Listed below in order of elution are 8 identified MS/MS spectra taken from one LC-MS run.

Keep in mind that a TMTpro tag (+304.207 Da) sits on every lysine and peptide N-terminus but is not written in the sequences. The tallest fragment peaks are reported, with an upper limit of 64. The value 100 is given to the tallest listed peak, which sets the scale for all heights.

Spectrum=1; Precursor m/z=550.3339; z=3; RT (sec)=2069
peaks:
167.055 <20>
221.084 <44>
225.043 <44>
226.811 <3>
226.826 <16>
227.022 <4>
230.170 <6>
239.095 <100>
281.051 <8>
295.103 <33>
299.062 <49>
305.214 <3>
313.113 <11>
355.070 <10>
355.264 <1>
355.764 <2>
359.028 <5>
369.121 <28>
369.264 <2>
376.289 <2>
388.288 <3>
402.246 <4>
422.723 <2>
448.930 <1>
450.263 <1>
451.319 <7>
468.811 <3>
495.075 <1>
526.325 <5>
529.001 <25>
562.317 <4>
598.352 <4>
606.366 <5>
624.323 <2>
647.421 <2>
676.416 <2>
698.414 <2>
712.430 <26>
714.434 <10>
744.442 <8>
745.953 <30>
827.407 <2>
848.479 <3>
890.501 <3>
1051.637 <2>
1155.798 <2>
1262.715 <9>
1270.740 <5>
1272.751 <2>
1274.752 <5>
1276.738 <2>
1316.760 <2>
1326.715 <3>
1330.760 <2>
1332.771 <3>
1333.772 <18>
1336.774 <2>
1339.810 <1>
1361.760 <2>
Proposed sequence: KAGADM(ox)K (confidence 0.90)
Modified residues: oxidation on M6
Calculated mass: 1647.9800 Da
Precursor mass error: -0.1 ppm
Backbone bonds with an ion: 4 of 6
Organism: Bdellovibrio bacteriovorus
Order not fixed by the main ion series: A2-A4
Annotated peaks: 305.21 intact tag, 369.26 b1^2, 451.32 y1, 468.81 b4^2, 526.33 b5^2, 529.00 precursor-CH4SO^3, 598.35 y2, 848.48 y6-CH4SO, 1051.64 b5

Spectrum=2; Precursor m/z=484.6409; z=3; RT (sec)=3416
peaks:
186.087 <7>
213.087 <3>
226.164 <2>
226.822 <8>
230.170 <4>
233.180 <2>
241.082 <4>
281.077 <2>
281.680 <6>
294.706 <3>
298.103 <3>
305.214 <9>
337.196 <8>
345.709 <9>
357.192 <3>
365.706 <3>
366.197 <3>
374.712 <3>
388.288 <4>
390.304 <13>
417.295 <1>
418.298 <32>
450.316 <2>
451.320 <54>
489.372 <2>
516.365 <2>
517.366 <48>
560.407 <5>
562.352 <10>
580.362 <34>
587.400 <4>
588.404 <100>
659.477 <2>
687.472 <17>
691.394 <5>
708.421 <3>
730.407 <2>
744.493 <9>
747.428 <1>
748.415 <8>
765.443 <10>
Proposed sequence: IVAVGQEK (confidence 0.99)
Modified residues: only the fixed ones
Calculated mass: 1450.9005 Da
Precursor mass error: +0.3 ppm
Backbone bonds with an ion: 7 of 7
Organism: Bdellovibrio bacteriovorus
Order not fixed by the main ion series: none
Annotated peaks: 186.09 internal-GQ, 226.16 y1^2, 281.68 y2-H2O^2, 305.21 intact tag, 345.71 y3-H2O^2, 374.71 y4-NH3^2, 390.30 a1, 418.30 b1, 451.32 y1, 489.37 a2, 517.37 b2, 560.41 a3, 562.35 y2-H2O, 580.36 y2, 588.40 b3, 659.48 a4, 687.47 b4, 691.39 y3-NH3, 708.42 y3, 744.49 b5, 747.43 y4-H2O, 748.42 y4-NH3, 765.44 y4

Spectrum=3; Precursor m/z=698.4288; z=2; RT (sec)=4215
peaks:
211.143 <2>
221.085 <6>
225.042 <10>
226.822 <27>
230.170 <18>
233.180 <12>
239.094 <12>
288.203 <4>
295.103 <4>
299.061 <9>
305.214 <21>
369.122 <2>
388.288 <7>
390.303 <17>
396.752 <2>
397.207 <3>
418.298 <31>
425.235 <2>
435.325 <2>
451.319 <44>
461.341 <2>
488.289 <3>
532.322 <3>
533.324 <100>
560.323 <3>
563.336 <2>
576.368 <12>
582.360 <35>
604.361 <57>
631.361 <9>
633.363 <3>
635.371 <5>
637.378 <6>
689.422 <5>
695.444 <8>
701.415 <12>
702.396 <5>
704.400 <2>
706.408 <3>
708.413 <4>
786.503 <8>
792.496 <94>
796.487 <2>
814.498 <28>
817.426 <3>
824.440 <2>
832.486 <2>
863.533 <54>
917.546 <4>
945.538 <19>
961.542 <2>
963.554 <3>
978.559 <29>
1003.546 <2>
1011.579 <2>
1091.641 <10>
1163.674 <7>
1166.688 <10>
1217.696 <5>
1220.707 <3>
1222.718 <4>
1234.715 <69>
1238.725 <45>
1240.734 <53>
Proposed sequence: LDAPLMK (confidence 0.99)
Modified residues: only the fixed ones
Calculated mass: 1394.8453 Da
Precursor mass error: -1.6 ppm
Backbone bonds with an ion: 6 of 6
Organism: Bdellovibrio bacteriovorus
Order not fixed by the main ion series: none
Annotated peaks: 211.14 internal-PL, 305.21 intact tag, 390.30 a1, 396.75 y4^2, 397.21 internal-DAPL, 418.30 b1, 451.32 y1, 533.32 b2, 576.37 a3, 582.36 y2, 604.36 b3, 689.42 precursor-H2O^2, 695.44 y3, 701.42 b4, 786.50 a5, 792.50 y4, 796.49 b5-H2O, 814.50 b5, 863.53 y5, 917.55 a6, 945.54 b6, 961.54 y6-NH3, 978.56 y6

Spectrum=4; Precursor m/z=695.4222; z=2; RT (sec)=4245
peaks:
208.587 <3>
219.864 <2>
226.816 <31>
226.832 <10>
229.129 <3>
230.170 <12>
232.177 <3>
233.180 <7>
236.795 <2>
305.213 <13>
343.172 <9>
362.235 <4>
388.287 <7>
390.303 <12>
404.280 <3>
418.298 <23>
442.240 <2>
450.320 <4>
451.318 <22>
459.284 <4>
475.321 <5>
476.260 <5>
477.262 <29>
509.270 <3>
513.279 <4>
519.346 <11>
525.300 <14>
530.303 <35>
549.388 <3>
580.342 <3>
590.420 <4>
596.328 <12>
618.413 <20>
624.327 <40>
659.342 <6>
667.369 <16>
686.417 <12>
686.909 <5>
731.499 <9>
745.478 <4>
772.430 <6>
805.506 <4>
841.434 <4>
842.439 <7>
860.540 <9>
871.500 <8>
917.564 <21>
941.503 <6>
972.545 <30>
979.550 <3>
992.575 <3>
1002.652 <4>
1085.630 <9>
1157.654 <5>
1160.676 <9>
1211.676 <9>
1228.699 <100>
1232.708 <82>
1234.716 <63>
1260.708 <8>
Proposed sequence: LTVIEGINAR (confidence 0.99)
Modified residues: only the fixed ones
Calculated mass: 1388.8312 Da
Precursor mass error: -1.0 ppm
Backbone bonds with an ion: 6 of 9
Organism: Bdellovibrio bacteriovorus
Order not fixed by the main ion series: I7-R10
Annotated peaks: 229.13 y2-NH3, 305.21 intact tag, 343.17 y3-NH3, 390.30 a1, 418.30 b1, 513.28 y5-NH3, 519.35 b2, 530.30 y5, 590.42 a3, 618.41 b3, 659.34 y6, 686.42 precursor-H2O^2, 686.91 precursor-NH3^2, 731.50 b4, 772.43 y7, 860.54 b5, 871.50 y8, 917.56 b6, 972.55 y9

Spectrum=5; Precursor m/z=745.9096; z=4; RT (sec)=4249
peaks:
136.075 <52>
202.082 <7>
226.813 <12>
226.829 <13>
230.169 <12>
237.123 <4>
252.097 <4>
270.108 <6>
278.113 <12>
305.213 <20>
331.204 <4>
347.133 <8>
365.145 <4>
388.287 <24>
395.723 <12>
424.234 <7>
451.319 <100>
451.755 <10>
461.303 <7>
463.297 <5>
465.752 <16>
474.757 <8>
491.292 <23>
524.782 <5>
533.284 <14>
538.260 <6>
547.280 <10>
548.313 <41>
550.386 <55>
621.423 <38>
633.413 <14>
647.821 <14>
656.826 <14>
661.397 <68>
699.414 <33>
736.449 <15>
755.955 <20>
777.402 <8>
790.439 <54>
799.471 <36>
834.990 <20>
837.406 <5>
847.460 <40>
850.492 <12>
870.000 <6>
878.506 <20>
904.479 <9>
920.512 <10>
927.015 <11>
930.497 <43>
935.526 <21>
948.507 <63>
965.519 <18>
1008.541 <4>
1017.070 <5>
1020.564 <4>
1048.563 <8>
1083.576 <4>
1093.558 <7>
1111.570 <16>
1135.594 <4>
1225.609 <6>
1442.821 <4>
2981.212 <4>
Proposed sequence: WGLEGTYNSASLKDNDAVK (confidence 0.99)
Modified residues: only the fixed ones
Calculated mass: 2979.6123 Da
Precursor mass error: -1.0 ppm
Backbone bonds with an ion: 18 of 18
Organism: Bdellovibrio bacteriovorus
Order not fixed by the main ion series: none
Annotated peaks: 136.08 imm. Y, 202.08 internal-NS, 278.11 internal-YN, 305.21 intact tag, 347.13 internal-YNS-H2O, 365.15 internal-YNS, 451.32 y1, 463.30 a1, 491.29 b1, 548.31 b2, 550.39 y2, 621.42 y3, 661.40 b3, 699.41 y7^2, 736.45 y4, 755.96 y8^2, 777.40 internal-KDND, 790.44 b4, 799.47 y9^2, 834.99 y10^2, 847.46 b5, 850.49 y5, 870.00 y11-NH3^2, 878.51 y11^2, 920.51 a6, 927.02 y12-NH3^2, 930.50 b6-H2O, 935.53 y12^2, 948.51 b6, 965.52 y6, 1083.58 a7, 1093.56 b7-H2O, 1111.57 b7, 1225.61 b8

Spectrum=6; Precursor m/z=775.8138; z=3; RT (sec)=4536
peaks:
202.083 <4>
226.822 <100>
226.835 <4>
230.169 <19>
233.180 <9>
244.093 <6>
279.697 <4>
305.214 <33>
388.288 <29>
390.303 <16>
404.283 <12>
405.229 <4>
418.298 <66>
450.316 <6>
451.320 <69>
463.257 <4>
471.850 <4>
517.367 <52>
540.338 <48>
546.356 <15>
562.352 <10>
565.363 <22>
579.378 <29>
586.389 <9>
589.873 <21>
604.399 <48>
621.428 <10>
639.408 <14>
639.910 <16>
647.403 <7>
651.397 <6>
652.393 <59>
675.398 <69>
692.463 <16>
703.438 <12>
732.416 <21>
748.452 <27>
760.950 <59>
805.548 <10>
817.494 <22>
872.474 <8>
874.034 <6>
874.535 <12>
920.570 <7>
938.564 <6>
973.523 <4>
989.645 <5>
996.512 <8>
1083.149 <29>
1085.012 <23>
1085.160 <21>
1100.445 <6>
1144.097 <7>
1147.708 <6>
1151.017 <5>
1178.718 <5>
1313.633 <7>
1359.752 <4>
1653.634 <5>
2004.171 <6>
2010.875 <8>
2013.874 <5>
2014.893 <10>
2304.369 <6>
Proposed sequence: VKQDVVQDLIQK (confidence 0.99)
Modified residues: only the fixed ones
Calculated mass: 2324.4249 Da
Precursor mass error: -2.3 ppm
Backbone bonds with an ion: 9 of 11
Organism: Bdellovibrio bacteriovorus
Order not fixed by the main ion series: K2-D4
Annotated peaks: 305.21 intact tag, 404.28 b1, 451.32 y1, 540.34 b4^2, 562.35 y2-NH3, 579.38 y2, 589.87 b5^2, 639.41 b6^2, 639.91 b6^2 M+1, 692.46 y3, 703.44 b7^2, 760.95 b8^2, 805.55 y4, 817.49 b9^2, 874.03 b10^2, 874.54 b10^2 M+1, 920.57 y5, 1147.71 y7

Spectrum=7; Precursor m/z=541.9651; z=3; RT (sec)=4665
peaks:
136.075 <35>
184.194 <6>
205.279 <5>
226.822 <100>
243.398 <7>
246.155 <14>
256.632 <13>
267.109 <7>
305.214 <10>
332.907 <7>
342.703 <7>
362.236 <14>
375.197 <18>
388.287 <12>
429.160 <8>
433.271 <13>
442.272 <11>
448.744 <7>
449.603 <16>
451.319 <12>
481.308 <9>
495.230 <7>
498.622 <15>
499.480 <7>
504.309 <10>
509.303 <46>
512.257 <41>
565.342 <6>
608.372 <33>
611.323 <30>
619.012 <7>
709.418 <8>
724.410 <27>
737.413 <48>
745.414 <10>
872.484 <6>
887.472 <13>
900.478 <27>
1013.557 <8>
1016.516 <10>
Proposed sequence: GFVEYLVHEAR (confidence 0.99)
Modified residues: only the fixed ones
Calculated mass: 1622.8741 Da
Precursor mass error: -0.4 ppm
Backbone bonds with an ion: 9 of 10
Organism: Bdellovibrio bacteriovorus
Order not fixed by the main ion series: A10-R11
Annotated peaks: 136.08 imm. Y, 246.16 y2, 256.63 y4^2, 267.11 internal-HE, 305.21 intact tag, 362.24 b1, 375.20 y3, 481.31 a2, 495.23 y4-NH3, 509.30 b2, 512.26 y4, 608.37 b3, 611.32 y5, 709.42 a4, 724.41 y6, 737.41 b4, 872.48 a5, 887.47 y7, 900.48 b5, 1013.56 b6, 1016.52 y8

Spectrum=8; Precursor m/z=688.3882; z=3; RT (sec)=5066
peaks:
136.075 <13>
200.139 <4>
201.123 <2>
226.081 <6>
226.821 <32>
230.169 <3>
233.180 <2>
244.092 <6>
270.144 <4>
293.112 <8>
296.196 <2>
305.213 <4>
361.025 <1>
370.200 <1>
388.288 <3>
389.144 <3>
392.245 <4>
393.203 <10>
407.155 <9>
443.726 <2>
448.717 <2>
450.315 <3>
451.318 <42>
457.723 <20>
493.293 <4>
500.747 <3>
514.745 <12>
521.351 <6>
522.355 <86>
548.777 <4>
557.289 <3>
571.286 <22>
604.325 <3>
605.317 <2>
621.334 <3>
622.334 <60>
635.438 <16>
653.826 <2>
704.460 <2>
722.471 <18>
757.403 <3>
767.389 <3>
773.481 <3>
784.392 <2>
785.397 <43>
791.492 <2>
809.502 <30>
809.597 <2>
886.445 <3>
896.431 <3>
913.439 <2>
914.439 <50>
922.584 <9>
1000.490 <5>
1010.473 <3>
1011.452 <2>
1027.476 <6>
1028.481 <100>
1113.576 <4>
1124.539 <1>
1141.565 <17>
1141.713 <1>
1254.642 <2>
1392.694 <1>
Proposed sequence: STEYENILSSLAK (confidence 0.99)
Modified residues: only the fixed ones
Calculated mass: 2062.1443 Da
Precursor mass error: -0.8 ppm
Backbone bonds with an ion: 12 of 12
Organism: Bdellovibrio bacteriovorus
Order not fixed by the main ion series: none
Annotated peaks: 136.08 imm. Y, 201.12 internal-LS, 226.08 internal-EN-H2O, 244.09 internal-EN, 293.11 internal-EY, 305.21 intact tag, 389.14 internal-YEN-H2O, 392.25 b1, 407.16 internal-YEN, 451.32 y1, 493.29 b2, 522.36 y2, 604.33 b3-H2O, 622.33 b3, 635.44 y3, 704.46 y4-H2O, 722.47 y4, 757.40 a4, 767.39 b4-H2O, 785.40 b4, 791.49 y5-H2O, 809.50 y5, 886.45 a5, 896.43 b5-H2O, 914.44 b5, 922.58 y6, 1000.49 a6, 1010.47 b6-H2O, 1011.45 b6-NH3, 1028.48 b6, 1113.58 a7, 1124.54 b7-NH3, 1141.57 b7, 1254.64 b8

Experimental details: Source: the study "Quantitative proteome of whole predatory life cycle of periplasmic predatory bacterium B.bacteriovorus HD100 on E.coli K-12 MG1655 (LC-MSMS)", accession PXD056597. The sample comes from Bdellovibrio bacteriovorus HD100. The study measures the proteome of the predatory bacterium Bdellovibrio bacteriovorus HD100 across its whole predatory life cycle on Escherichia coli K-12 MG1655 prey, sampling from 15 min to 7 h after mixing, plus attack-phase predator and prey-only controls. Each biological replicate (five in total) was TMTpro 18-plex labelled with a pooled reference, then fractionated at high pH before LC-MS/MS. Experimental condition: strain: HD100 and K-12 MG1655; material: cell pellet; genotype: wild type; medium: Ca/HEPES buffer. The digestion used trypsin. Measured on Orbitrap Fusion Lumos.